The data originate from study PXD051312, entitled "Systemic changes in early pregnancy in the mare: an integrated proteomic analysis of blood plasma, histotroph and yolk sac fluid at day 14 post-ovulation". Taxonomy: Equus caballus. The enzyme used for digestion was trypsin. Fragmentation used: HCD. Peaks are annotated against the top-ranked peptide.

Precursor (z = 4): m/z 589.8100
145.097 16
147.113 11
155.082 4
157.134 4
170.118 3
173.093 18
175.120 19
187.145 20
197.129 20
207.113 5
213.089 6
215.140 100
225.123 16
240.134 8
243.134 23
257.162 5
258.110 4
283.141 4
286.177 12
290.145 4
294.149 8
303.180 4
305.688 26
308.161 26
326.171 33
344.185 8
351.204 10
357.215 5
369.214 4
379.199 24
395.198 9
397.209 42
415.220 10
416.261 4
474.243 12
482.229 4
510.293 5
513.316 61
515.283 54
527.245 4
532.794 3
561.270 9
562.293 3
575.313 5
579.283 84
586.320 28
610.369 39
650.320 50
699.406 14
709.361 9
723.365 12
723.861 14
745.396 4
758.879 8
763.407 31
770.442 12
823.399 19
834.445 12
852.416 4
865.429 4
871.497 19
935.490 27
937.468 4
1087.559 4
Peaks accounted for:
* 145.10 = a2
* 155.08 = b2-H2O
* 173.09 = b2
* 175.12 = y1
* 240.13 = int(PAA)
* 257.16 = y4²⁺
* 283.14 = b3-H2O
* 303.18 = y2
* 305.69 = y5²⁺
* 416.26 = y3
* 513.32 = y4
* 562.29 = y15³⁺
* 610.37 = y5
* 723.37 = b13²⁺
* 723.86 = b13²⁺ isotope
* 758.88 = b14²⁺
* 823.40 = b15²⁺
* 834.45 = y15-NH3²⁺
Call: ATQEELQHRPSPAAETPPLQR
Estimated confidence: 0.99
Modifications: none | Elemental formula: C100H162N32O34 | Theoretical neutral mass: 2355.1931 Da | Precursor error: +7.5 ppm | Backbone bonds with an ion: 10 of 20 | From protein: Epidermal growth factor receptor kinase substrate 8-like protein 1 (EPS8L1, A0A9L0RE96)